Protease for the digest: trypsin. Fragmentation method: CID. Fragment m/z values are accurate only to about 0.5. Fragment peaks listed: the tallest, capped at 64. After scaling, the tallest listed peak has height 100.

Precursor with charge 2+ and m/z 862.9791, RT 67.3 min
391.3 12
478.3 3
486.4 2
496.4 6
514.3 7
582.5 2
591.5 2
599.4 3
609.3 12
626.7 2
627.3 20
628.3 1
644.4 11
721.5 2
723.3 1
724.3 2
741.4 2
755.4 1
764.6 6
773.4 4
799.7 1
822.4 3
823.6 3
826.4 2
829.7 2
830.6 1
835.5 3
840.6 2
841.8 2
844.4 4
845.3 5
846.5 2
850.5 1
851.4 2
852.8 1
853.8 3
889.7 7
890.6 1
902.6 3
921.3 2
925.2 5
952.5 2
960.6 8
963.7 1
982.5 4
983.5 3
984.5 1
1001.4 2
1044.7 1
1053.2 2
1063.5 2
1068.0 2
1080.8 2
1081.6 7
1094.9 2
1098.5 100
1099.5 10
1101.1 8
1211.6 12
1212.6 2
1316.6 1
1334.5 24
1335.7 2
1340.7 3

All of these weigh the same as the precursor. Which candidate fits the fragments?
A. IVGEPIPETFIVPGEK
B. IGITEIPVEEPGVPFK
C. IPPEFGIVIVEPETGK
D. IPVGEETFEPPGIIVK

Which one? B, IGITEIPVEEPGVPFK. How many b and y ions does each candidate match? 4 for A, 16 for B, 3 for C and 6 for D.

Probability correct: 0.99
Fragment assignments:
391.3: y3
644.4: y6
773.4: y7
902.6: y8
1001.4: y9
1098.5: y10
1211.6: y11
1340.7: y12
514.3: b5
627.3: b6
823.6: b8
952.5: b9
1334.5: b13
496.4: b5-H2O
609.3: b6-H2O
486.4: a5
599.4: a6
628.3: b6 iso1
1099.5: y10 iso1
1212.6: y11 iso1
1335.7: b13 iso1